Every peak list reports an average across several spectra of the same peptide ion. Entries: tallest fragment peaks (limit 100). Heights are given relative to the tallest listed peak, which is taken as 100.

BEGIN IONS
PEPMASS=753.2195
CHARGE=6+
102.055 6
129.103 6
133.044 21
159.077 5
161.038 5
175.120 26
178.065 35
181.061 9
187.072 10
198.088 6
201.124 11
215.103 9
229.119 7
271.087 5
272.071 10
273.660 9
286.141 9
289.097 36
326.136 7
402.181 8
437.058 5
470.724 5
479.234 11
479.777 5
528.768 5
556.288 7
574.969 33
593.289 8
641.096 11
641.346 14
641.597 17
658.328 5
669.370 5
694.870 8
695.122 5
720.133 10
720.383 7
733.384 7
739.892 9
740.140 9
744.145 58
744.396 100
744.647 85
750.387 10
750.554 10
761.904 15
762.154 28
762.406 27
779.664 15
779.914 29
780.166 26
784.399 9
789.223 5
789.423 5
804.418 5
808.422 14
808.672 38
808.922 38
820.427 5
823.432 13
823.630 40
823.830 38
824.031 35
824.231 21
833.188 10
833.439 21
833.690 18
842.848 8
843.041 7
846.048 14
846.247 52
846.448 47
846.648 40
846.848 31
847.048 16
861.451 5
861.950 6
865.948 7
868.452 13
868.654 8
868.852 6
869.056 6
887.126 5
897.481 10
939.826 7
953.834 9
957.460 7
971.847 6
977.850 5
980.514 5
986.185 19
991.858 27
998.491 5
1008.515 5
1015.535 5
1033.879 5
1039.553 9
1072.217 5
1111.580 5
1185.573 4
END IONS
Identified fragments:
175.120  y1 +R
273.660  y4 2+ +TNR
479.777  y8 2+
861.950  y14 2+
574.969  y14 3+
991.858  y25 3+
1015.535  y26 3+ +A
289.097  b2 +C[Carbamidomethyl]Q
402.181  b3 +L
957.460  b8
479.234  b8 2+
528.768  b9 2+ +V
1185.573  b10 +E
593.289  b10 2+
658.328  y5-NH3
271.087  b2-H2O
272.071  b2-NH3
470.724  b8-NH3 2+
133.044  a1
750.387  p-NH3 6+
102.055  immonium E
750.554  p-NH3 6+ M+1
Best candidate: C[Carbamidomethyl]QLGDRLNVEVDAAPTVDLNRVLNETRSQYEALVETNRR
Probability correct: 0.90
Elemental formula: C188H313N61O66S
Calculated mass: 4513.2732 Da
Intensity explained: 17%
Backbone bonds with an ion: 11 of 38
Species: Homo sapiens
Order not shown by the fragments: C1-Q2, G4-N8, V11-A13, P15-E25, T26-E31, A32-E35, T36-R38

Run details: The sample derives from Homo sapiens. Fragment ions were generated by HCD.